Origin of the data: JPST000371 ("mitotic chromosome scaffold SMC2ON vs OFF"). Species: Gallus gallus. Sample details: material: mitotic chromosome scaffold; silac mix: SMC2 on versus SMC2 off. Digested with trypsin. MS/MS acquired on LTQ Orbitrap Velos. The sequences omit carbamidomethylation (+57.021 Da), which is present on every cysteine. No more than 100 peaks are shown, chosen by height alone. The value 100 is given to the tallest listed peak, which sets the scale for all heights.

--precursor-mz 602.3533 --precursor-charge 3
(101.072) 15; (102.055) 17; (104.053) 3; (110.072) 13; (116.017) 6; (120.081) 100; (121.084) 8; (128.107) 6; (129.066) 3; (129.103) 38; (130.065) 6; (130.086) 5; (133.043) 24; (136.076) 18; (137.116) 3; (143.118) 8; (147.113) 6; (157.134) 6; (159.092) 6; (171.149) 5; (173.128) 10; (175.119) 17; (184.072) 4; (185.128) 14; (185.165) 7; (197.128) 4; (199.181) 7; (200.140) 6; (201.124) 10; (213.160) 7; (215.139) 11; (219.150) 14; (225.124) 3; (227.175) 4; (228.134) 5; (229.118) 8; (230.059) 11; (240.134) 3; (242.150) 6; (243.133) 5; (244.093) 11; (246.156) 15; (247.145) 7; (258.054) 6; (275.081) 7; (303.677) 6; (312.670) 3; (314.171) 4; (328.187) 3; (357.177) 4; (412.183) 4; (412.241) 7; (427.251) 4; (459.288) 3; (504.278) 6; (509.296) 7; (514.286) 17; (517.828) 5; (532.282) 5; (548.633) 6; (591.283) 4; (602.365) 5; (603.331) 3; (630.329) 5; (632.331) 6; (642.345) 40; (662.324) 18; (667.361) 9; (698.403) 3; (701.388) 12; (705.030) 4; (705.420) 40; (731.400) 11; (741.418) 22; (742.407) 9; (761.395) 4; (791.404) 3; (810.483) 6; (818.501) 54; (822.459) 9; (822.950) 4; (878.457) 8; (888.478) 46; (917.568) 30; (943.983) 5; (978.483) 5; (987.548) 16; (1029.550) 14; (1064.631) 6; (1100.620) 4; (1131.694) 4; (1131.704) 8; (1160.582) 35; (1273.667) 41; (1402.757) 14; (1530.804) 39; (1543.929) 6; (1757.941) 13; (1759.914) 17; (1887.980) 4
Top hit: K(+8)GFAPPVLVFVQSIER(+10) (0.99)
PTMs: a heavy SILAC label on K1 and a heavy SILAC label on R16 | Molecular formula: C73[13C]12H135N15[15N]6O21 | Calculated monoisotopic mass: 1804.0366 Da | Precursor error: +0.8 ppm | Bonds covered: 12 of 15 | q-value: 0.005 | Order taken from the database: K1-A4
Marked peaks: y1 = 185.128; y2 = 314.171; y3 = 427.251; y4 = 514.286; y5 = 642.345; y6 = 741.418; y7 = 888.478; y8 = 987.548; y9 = 1100.620; b4 = 412.241; b5 = 509.296; b6++ = 303.677; b7 = 705.420; b8 = 818.501; b9 = 917.568; b9++ = 459.288; b10 = 1064.631; y5-H2O++ = 312.670; imm(Q) = 101.072; imm(E) = 102.055; imm(F) = 120.081; imm(F) M+1 = 121.084